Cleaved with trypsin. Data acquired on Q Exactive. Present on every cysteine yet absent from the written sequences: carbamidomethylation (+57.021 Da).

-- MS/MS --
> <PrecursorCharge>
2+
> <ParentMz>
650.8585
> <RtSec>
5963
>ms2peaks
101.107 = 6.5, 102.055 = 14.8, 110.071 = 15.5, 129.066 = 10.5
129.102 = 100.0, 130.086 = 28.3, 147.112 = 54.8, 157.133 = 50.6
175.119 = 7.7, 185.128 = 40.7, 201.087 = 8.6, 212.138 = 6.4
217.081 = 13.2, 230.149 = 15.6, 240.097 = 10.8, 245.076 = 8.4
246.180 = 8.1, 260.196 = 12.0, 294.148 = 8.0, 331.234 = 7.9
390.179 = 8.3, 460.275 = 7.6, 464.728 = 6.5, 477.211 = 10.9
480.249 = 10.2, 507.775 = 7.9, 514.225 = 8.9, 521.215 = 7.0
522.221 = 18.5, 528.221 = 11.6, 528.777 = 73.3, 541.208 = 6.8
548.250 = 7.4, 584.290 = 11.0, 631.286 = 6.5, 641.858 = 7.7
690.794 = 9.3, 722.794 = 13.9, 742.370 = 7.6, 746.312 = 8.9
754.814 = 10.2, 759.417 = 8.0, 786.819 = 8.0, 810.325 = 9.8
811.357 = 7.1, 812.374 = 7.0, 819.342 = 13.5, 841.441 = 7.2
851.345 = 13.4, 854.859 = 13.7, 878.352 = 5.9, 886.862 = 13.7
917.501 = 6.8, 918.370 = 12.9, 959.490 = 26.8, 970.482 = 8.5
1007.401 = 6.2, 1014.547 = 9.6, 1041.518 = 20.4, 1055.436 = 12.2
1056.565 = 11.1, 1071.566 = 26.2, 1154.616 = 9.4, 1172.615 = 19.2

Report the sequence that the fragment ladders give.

The neutral mass calculated from the precursor m/z 650.8585 and charge 2+ is 1299.702 Da.

Reading from the C-terminal end, the y series starts at water plus a proton (19.018):
y1 147.112: +128.094 = K
y2 260.196: +113.084 = L/I
y3 331.234: +71.038 = A
y4 460.275: +129.041 = E
y(n) 759.417: +299.142 = a gap that this step does not resolve
y(n) 917.501: +158.084 = tentatively A + S, or G + T, order unknown
y(n) 1014.547: +97.046 = P
y(n) 1071.566: +57.019 = G
y(n) 1172.615: +101.049 = T
Beyond the last y ion, up to the whole peptide (MH+): 128.09 = K

b series (read from the N-terminus; start 1.007, a proton):
b2 230.149: +229.142 = tentatively K + T, order unknown
b(n) 742.370: +512.221 = a gap that this step does not resolve
b(n) 841.441: +99.071 = V
b(n) 970.482: +129.041 = E
b(n) 1041.518: +71.036 = A
Last b -> MH+ - H2O (whole peptide): 241.18 = tentatively K + L/I, order unknown

Given the precursor mass, the b ion at 742.370 and the y ion at 759.417 break bonds that are 200.07 apart: tentatively A + E, order unknown

Partial sequence: KTGP(158.084 Da)(200.07 Da)VEALK. Leu and Ile weigh the same, so both are written L.

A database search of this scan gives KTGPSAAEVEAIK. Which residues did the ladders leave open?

The gap of 158.084 is SA, calculated 158.069.
The gap of 200.07 is AE, calculated 200.080.
The whole peptide comes to 1299.703 Da, against 1299.702 measured.

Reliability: confident, 99%
Fragment ions:
147.112 y1 +K
260.196 y2 +I
331.234 y3 +A
460.275 y4 +E
759.417 y7 +AEV
917.501 y9 +SA
1014.547 y10 +P
507.775 y10^2+
1071.566 y11 +G
1172.615 y12 +T
230.149 b2 +KT
742.370 b8
841.441 b9 +V
970.482 b10 +E
1041.518 b11 +A
129.102 y1-18
130.086 y1-17
212.138 b2-18
101.107 a1
641.858 prec-18^2+
102.055 immonium E